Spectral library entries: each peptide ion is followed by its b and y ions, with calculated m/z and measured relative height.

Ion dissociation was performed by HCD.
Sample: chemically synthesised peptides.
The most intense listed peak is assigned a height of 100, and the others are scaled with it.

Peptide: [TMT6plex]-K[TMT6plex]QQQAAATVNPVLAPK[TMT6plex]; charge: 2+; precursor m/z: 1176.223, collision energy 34
```text
1879.1166   8 = b14+
1808.0795   7 = b13+
1694.9954   7 = b12+
1595.9270   3 = b11+
1498.8741   28 = b10+
1384.8313   15 = b9+
1380.8412   1 = y12+
1309.8041   1 = y11+
1285.7628   15 = b8+
1238.7670   1 = y10+
1184.7152   13 = b7+
1113.6781   15 = b6+
1066.6823   2 = y8+
1042.6410   12 = b5+
971.6038   12 = b4+
967.6138   4 = y7+
940.0619   3 = b14++
904.5433   5 = b13++
853.5709   14 = y6+
848.0013   10 = b12++
843.5453   9 = b3+
798.4671   6 = b11++
749.9407   53 = b10++
715.4867   8 = b2+
692.9193   11 = b9++
657.4497   14 = y4+
643.3851   18 = b8++
587.4281   12 = b1+
544.3656   30 = y3+
473.3285   100 = y2+
376.2757   17 = y1+
```

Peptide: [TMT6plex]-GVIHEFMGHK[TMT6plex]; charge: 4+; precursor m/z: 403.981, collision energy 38
```text
848.4650   4 = y5+
765.4457   3 = b5+
701.3966   9 = y4+
636.4031   8 = b4+
570.3561   29 = y3+
557.7869   5 = y7++
550.7916   3 = b8++
513.3347   17 = y2+
499.3441   85 = b3+
489.2574   4 = y6++
456.7607   13 = b6++
424.7361   6 = y5++
386.2601   100 = b2+
383.2265   58 = b5++
376.2757   97 = y1+
372.1937   6 = y7+++
351.2019   9 = y4++
318.7052   52 = b4++
287.1917   33 = b1+
285.6817   20 = y3++
257.1710   39 = y2++
```

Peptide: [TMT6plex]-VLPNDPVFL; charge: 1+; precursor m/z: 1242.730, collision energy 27
```text
1111.6349   7 = b8+
964.5665   8 = b7+
914.4982   10 = y8+
801.4141   16 = y7+
768.4453   100 = b5+
653.4184   4 = b4+
590.3184   1 = y5+
475.2915   5 = y4+
442.3227   36 = b2+
329.2386   12 = b1+
279.1703   1 = y2+
```

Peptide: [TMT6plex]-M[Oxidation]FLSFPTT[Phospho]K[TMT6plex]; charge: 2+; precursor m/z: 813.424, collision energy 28
```text
1069.5590   4 = b7+
989.4906   10 = y6+
902.4586   6 = y5+
871.4586   27 = b5+
637.3581   23 = b3+
625.3252   12 = y8++
524.2740   12 = b2+
377.2056   22 = b1+
376.2757   100 = y1+
```

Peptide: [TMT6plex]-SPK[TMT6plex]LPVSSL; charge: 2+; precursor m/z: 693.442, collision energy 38
```text
1080.7181   2 = b6+
1069.6819   21 = y8+
972.6291   1 = y7+
884.5970   9 = b4+
771.5129   8 = b3+
627.8947   21 = b8++
615.3712   7 = y6+
584.3787   46 = b7++
540.8627   86 = b6++
535.3445   2 = y8++
502.2871   15 = y5+
491.3285   17 = b5++
442.8021   100 = b4++
317.2022   60 = b1+
306.1660   5 = y3+
219.1339   7 = y2+
132.1019   3 = y1+
```

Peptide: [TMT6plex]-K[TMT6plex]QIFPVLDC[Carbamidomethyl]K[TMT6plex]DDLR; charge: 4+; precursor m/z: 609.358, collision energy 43
```text
1459.7776   2 = y10+
1035.5454   1 = y6+
975.6392   3 = b4+
828.5707   4 = b3+
803.9266   2 = y11++
730.3925   5 = y10++
716.4094   2 = b12+++
715.4867   6 = b2+
700.4393   4 = b8++
642.9258   1 = b7++
632.3318   2 = y8++
587.4281   6 = b1+
586.3838   8 = b6++
536.8496   5 = b5++
518.2764   9 = y6++
488.3232   36 = b4++
414.7890   38 = b3++
403.2299   11 = y3+
358.2470   42 = b2++
294.2177   11 = b1++
288.2030   100 = y2+
175.1190   29 = y1+
```

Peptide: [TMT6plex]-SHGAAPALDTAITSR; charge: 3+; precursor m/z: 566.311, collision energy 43
```text
1044.5684   7 = y10+
947.5156   10 = y9+
876.4785   15 = y8+
821.4467   3 = b7+
763.3945   22 = y7+
750.4096   1 = b6+
653.3568   47 = b5+
648.3675   36 = y6+
582.3197   59 = b4+
547.3198   15 = y5+
511.2826   42 = b3+
476.2827   14 = y4+
454.2611   13 = b2+
411.2270   5 = b7++
375.7084   6 = b6++
363.1987   12 = y3+
327.1821   46 = b5++
317.2022   15 = b1+
291.6635   65 = b4++
262.1510   6 = y2+
256.1450   100 = b3++
227.6342   70 = b2++
175.1190   21 = y1+
```

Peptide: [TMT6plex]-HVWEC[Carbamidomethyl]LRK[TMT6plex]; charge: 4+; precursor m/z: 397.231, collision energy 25
```text
652.3768   1 = b3+
610.3446   11 = y7++
560.8104   100 = y6++
471.2287   1 = b5++
467.7707   64 = y5++
466.2975   18 = b2+
407.2321   6 = y7+++
403.2494   11 = y4++
391.2133   4 = b4++
376.2757   4 = y1+
374.2094   3 = y6+++
367.2291   59 = b1+
326.6920   8 = b3++
323.2341   1 = y3++
233.6524   2 = b2++
184.1182   11 = b1++
```

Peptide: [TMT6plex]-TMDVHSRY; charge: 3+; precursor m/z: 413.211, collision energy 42
```text
907.4091   2 = y7+
776.3686   3 = y6+
676.3537   3 = b4+
661.3416   4 = y5+
577.2853   100 = b3+
562.2732   25 = y4+
462.2584   23 = b2+
425.2143   55 = y3+
338.1823   5 = y2+
331.2179   39 = b1+
281.6403   21 = y4++
182.0812   3 = y1+
```

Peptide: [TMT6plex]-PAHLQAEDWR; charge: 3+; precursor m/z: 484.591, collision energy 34
```text
917.4476   3 = y7+
804.3635   11 = y6+
676.3049   15 = y5+
648.4031   8 = b4+
605.2678   4 = y4+
546.2878   16 = b8++
535.3190   40 = b3+
488.7743   4 = b7++
476.2252   4 = y3+
424.2530   9 = b6++
398.2601   43 = b2+
388.7345   33 = b5++
361.1983   100 = y2+
324.7052   14 = b4++
268.1631   61 = b3++
175.1190   9 = y1+
```